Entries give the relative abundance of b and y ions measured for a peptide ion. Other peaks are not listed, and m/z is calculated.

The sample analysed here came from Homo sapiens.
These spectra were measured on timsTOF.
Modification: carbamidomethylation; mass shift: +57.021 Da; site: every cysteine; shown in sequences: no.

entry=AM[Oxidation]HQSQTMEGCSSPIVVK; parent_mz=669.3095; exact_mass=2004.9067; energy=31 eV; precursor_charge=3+
ProductMz, height, Annotation
278.197, 784, y5++
321.713, 636, y6++
345.250, 824, y3
356.139, 381, b3
400.671, 898, b7++
445.244, 619, y8++
458.334, 381, y4
466.192, 466, b8++
473.755, 670, y9++
484.197, 420, b4
530.713, 165, b9++
538.276, 199, y10++
555.386, 568, y5
559.224, 1000, b10++
603.797, 392, y11++
639.239, 426, b11++
642.419, 426, y6
699.288, 420, b6
729.451, 608, y7
800.336, 528, b7
831.339, 330, b15++
889.481, 955, y8
931.376, 193, b8
946.503, 500, y9
1060.419, 136, b9
1075.545, 261, y10
1117.440, 136, b10
1206.586, 284, y11
END

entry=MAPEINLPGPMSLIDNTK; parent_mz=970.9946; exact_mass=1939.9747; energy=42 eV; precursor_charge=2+
ProductMz, height, Annotation
362.203, 521, y3
429.180, 414, b4
477.230, 550, y4
542.264, 1000, b5
590.314, 221, y5
656.307, 557, b6
769.391, 443, b7
790.430, 664, y7
1018.524, 679, y9
1075.545, 221, y10
1172.598, 921, y11
1285.682, 564, y12
1399.725, 643, y13
END

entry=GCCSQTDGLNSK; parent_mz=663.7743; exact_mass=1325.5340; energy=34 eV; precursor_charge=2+
ProductMz, height, Annotation
348.188, 884, y3
461.272, 663, y4
465.122, 589, b4
518.293, 916, y5
593.181, 790, b5
633.320, 1000, y6
734.368, 800, y7
862.427, 748, y8
866.277, 568, b8
949.458, 811, y9
979.361, 790, b9
1109.489, 568, y10
1180.436, 579, b11
END

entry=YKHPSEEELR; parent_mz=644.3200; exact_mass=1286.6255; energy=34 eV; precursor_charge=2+
ProductMz, height, Annotation
288.203, 293, y2
292.166, 207, b2
429.224, 332, b3
546.288, 210, y4
613.309, 512, b5
675.331, 274, y5
762.363, 491, y6
859.416, 1000, y7
996.474, 302, y8
1000.437, 125, b8
END

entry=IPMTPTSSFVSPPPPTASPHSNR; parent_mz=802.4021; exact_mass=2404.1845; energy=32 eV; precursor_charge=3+
ProductMz, height, Annotation
443.232, 439, b4
532.268, 1000, y10++
580.794, 209, y11++
610.306, 446, y5
629.320, 597, y12++
672.836, 223, y13++
768.375, 403, y7
933.461, 540, y18++
962.465, 331, b9
981.987, 259, y19++
1061.534, 496, b10
1063.528, 345, y10
1148.566, 374, b11
1160.581, 273, y11
1344.666, 518, y13
END

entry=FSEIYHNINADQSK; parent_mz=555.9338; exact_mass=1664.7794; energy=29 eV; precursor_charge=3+
ProductMz, height, Annotation
235.108, 129, b2
362.203, 233, y3
364.150, 129, b3
388.201, 237, y7++
477.234, 204, b4
513.752, 204, y9++
548.267, 165, y5
595.283, 342, y10++
595.285, 331, b10++
640.298, 154, b5
651.826, 229, y11++
662.310, 200, y6
716.347, 202, y12++
716.828, 237, b12++
759.863, 1000, y13++
760.344, 65, b13++
775.394, 206, y7
777.357, 85, b6
889.437, 102, y8
891.400, 104, b7
1004.484, 144, b8
1026.496, 71, y9
1189.560, 108, y10
1189.564, 96, b10
END

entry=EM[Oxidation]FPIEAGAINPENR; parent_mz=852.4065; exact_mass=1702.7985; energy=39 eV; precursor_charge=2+
ProductMz, height, Annotation
277.085, 220, b2
418.204, 91, y3
424.154, 127, b3
515.257, 324, y4
629.300, 1000, y5
634.291, 274, b5
742.384, 123, y6
763.333, 96, b6
813.421, 148, y7
834.370, 183, b7
870.443, 272, y8
891.392, 60, b8
941.480, 310, y9
962.429, 98, b9
1070.522, 137, y10
1075.513, 162, b10
1183.607, 150, y11
1189.556, 141, b11
1280.659, 306, y12
1415.651, 121, b13
1427.728, 79, y13
END

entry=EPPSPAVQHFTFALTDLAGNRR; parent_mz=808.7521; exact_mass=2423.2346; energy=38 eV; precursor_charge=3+
ProductMz, height, Annotation
324.155, 745, b3
343.706, 929, y6++
411.187, 337, b4
508.286, 373, y9++
573.322, 597, y5
667.862, 469, y12++
669.828, 617, b12++
686.406, 1000, y6
741.397, 500, y13++
801.433, 224, y7
809.926, 403, y14++
812.412, 357, b15++
873.955, 383, y15++
923.490, 821, y16++
959.008, 479, y17++
1007.534, 388, y18++
1086.601, 245, y10
1099.577, 322, y20++
1125.569, 326, b21++
1191.579, 449, b11
END

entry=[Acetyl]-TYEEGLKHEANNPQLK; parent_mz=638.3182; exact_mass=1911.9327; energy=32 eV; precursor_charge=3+
ProductMz, height, Annotation
307.129, 327, b2
436.171, 458, b3
485.308, 626, y4
525.770, 589, y9++
599.351, 757, y5
622.235, 551, b5
646.359, 991, y11++
674.870, 1000, y12++
713.394, 607, y6
714.823, 523, b12++
739.392, 972, y13++
784.431, 467, y7
803.913, 953, y14++
885.444, 365, y15++
913.474, 897, y8
1000.473, 224, b8
1050.533, 720, y9
END

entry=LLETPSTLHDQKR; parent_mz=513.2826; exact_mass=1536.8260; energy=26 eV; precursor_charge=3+
ProductMz, height, Annotation
356.218, 316, b3
398.725, 684, y6++
431.272, 202, y3
541.291, 671, y9++
546.299, 614, y4
591.815, 1000, y10++
656.336, 881, y11++
683.358, 263, y5
712.878, 320, y12++
984.522, 272, y8
1081.575, 294, y9
END

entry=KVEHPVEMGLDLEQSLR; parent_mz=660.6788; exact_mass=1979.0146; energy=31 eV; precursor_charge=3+
ProductMz, height, Annotation
288.203, 436, y2
345.700, 486, b6++
357.213, 598, b3
373.214, 365, y6++
375.235, 639, y3
410.222, 1000, b7++
430.727, 494, y7++
475.742, 573, b8++
487.269, 469, y8++
494.272, 303, b4
503.294, 822, y4
504.253, 286, b9++
515.780, 560, y9++
560.795, 498, b10++
581.300, 452, y10++
591.325, 257, b5
618.308, 369, b11++
632.336, 764, y5
645.822, 324, y11++
674.850, 353, b12++
690.393, 311, b6
739.371, 494, b13++
743.882, 199, y13++
745.420, 709, y6
803.401, 386, b14++
812.412, 274, y14++
819.436, 291, b7
860.447, 519, y7
876.933, 241, y15++
926.467, 365, y16++
950.476, 266, b8
973.531, 270, y8
1007.498, 286, b9
1030.553, 282, y9
1120.582, 199, b10
1161.593, 378, y10
1235.609, 299, b11
1290.636, 328, y11
1348.693, 129, b12
1477.736, 141, b13
END

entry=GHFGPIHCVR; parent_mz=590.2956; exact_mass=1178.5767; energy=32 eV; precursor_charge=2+
ProductMz, height, Annotation
342.156, 485, b3
399.178, 198, b4
434.218, 270, y3
571.277, 1000, y4
609.314, 404, b6
684.361, 139, y5
746.373, 279, b7
781.414, 134, y6
838.435, 496, y7
906.404, 159, b8
985.504, 398, y8
1005.472, 128, b9
END